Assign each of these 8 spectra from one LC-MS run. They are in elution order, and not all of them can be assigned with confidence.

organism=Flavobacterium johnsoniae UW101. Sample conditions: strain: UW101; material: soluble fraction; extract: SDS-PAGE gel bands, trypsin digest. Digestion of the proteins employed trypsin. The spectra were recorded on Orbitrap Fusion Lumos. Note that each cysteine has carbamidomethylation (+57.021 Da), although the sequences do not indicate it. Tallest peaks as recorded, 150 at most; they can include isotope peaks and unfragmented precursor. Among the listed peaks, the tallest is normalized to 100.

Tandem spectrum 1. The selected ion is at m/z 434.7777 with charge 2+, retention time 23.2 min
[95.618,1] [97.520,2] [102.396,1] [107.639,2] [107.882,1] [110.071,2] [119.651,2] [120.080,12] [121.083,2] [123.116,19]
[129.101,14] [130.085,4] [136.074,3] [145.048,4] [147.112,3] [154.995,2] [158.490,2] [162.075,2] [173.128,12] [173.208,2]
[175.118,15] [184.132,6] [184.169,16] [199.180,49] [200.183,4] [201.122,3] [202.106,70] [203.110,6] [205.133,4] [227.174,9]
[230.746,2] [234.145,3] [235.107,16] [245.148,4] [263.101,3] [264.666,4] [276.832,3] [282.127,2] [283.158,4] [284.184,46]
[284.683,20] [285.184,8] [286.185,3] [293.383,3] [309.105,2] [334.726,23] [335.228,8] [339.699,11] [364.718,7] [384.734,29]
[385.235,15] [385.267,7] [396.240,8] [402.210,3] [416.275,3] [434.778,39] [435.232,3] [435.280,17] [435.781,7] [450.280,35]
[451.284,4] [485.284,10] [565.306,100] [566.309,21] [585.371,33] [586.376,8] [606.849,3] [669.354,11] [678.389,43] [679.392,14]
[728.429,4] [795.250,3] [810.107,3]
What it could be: no reliable match

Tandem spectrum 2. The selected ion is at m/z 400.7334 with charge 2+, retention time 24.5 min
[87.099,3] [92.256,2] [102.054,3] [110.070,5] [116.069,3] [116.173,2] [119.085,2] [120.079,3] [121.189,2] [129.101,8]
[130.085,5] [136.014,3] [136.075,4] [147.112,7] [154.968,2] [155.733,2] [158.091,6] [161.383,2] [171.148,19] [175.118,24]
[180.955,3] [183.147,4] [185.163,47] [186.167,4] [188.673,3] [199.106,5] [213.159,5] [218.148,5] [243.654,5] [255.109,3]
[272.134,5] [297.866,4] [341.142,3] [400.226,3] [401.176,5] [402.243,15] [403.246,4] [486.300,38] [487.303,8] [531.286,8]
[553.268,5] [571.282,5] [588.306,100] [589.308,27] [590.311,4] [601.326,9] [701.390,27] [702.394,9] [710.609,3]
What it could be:
1) VLGELNR (medium, 80%)
Peak assignments: {"175.12": "y1", "531.29": "y4", "588.31": "y5", "701.39": "y6", "213.16": "b2", "158.09": "y1-NH3", "272.13": "y2-NH3", "571.28": "y5-NH3", "185.16": "a2", "102.05": "imm. E", "186.17": "a2 M+1", "589.31": "y5 M+1", "590.31": "y5 M+2", "702.39": "y6 M+1"}

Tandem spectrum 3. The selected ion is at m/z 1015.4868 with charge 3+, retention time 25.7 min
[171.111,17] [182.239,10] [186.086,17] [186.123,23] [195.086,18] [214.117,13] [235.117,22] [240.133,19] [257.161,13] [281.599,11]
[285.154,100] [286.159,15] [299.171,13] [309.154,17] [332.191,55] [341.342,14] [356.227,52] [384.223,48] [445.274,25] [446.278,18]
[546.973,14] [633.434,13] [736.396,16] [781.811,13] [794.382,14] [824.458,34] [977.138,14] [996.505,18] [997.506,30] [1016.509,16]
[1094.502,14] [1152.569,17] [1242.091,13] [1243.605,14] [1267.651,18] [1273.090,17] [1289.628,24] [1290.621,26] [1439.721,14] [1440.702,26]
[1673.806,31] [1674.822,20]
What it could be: no reliable match

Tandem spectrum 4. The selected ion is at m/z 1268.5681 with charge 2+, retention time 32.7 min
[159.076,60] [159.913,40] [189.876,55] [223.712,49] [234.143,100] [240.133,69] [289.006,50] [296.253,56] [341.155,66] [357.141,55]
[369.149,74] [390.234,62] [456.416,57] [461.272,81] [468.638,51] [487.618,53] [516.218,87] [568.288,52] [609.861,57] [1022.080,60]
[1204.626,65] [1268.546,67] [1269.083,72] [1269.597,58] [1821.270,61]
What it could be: not identified

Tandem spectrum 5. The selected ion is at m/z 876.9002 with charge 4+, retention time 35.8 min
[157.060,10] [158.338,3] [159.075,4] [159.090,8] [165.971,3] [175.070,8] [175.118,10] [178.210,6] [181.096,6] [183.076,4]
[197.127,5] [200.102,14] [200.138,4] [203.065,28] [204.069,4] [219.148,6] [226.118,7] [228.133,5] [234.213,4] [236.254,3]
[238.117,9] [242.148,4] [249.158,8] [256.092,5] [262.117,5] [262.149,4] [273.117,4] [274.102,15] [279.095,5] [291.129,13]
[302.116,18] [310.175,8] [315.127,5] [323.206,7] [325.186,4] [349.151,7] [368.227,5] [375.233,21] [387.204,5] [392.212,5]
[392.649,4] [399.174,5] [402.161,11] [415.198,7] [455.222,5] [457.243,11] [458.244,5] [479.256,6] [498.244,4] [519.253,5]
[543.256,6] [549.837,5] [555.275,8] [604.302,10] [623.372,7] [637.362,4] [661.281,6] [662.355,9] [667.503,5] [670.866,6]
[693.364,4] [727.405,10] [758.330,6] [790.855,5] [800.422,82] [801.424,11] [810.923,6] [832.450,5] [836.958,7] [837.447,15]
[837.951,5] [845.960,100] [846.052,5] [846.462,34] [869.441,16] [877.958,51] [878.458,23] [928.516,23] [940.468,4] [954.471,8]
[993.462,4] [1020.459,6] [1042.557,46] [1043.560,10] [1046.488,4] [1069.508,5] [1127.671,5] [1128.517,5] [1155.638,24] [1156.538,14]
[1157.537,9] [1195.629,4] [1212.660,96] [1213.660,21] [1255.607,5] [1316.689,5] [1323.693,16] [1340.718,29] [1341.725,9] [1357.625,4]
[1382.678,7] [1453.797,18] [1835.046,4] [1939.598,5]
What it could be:
1) SDAQIYDGLDYRHWDTWNEGKFNHVFYK (fairly high, 90%)
Peak assignments: {"310.18": "y2", "457.24": "y3", "693.36": "y5", "954.47": "y7", "1382.68": "y11", "203.07": "b2", "274.10": "b3", "402.16": "b4", "256.09": "b3-H2O", "661.28": "b6-NH3", "175.07": "a2", "159.09": "imm. W", "204.07": "b2 M+1", "458.24": "y3 M+1"}
Probably mixed in: KIAFDKPVQVFVVSEAGASVYSASK [z=3] - y4 392.21, y5 555.28, y10 940.47, y11 1069.51, y12 1156.54, y13 1255.61

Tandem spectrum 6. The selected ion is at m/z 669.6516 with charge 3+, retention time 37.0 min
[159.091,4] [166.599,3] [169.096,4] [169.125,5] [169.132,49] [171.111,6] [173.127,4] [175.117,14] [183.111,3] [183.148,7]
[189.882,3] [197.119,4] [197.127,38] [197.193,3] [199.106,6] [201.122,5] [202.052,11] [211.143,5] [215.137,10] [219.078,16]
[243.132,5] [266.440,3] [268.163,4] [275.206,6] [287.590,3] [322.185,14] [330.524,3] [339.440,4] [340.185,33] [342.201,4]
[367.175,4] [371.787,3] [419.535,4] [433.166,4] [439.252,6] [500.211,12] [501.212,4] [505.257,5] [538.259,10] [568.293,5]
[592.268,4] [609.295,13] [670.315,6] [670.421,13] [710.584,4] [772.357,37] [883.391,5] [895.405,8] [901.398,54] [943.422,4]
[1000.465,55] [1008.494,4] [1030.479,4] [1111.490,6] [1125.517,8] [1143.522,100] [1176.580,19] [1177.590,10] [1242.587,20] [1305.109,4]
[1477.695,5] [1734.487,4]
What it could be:
1) AM(ox)LPTWDPAIFQDDDKK (fairly high, 90%)
Peak assignments: {"275.21": "y2", "505.26": "y4", "895.41": "y7", "1008.49": "y8", "1176.58": "y10", "1477.70": "y12", "219.08": "b2", "268.16": "b3-CH4SO", "159.09": "imm. W", "1177.59": "y10 M+1"}

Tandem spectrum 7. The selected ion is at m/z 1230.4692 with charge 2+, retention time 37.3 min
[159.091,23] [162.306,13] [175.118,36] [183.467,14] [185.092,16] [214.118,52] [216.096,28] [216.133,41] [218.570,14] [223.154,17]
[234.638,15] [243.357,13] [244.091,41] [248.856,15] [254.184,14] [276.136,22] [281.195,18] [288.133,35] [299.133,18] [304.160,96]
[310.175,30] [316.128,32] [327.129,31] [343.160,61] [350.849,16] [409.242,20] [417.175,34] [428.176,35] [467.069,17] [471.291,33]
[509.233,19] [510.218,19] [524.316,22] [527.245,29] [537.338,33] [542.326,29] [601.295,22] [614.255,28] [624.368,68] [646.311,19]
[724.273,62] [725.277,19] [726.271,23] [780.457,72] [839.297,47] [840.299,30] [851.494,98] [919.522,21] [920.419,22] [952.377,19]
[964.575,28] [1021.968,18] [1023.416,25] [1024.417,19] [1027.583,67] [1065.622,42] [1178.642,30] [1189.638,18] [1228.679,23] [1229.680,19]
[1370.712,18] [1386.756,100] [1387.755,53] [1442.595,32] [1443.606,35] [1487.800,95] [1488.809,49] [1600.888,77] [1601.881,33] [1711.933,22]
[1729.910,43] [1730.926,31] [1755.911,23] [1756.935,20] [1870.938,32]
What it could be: no reliable match

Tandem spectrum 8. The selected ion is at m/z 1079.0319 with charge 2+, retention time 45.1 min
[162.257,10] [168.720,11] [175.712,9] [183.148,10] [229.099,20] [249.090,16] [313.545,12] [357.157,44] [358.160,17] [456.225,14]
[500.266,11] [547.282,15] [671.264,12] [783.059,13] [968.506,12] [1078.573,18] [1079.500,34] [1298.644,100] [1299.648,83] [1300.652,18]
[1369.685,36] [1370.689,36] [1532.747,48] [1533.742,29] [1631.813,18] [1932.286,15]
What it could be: no peptide assigned